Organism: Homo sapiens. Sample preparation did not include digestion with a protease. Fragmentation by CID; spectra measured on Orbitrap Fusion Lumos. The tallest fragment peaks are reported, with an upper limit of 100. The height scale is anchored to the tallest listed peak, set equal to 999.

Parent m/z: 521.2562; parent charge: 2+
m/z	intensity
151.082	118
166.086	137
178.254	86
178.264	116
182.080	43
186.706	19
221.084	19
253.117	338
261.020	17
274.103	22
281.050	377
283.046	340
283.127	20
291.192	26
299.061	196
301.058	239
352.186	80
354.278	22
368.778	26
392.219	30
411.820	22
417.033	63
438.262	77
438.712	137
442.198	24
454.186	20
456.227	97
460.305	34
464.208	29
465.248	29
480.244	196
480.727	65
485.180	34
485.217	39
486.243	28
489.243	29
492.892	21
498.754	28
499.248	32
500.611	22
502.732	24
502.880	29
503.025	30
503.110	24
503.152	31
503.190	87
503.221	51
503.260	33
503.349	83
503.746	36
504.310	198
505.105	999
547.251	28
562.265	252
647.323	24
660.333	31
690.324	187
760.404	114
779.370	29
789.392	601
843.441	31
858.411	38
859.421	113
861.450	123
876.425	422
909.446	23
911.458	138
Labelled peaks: 166.086 y1, 253.117 y2, 352.186 y3, 480.244 y4, 562.265 b5, 690.324 b6, 789.392 b7, 876.425 b8, 779.370 y7-H2O, 858.411 b8-H2O
Top hit: FPPGYQVSF
Probability: 99%
Chemical formula: C52H68N10O13 | Calculated monoisotopic mass: 1040.4967 Da | Protein's organism: Homo sapiens | Precursor neutral mass: 1040.498 Da | Order not fixed by the main ion series: F1-Y5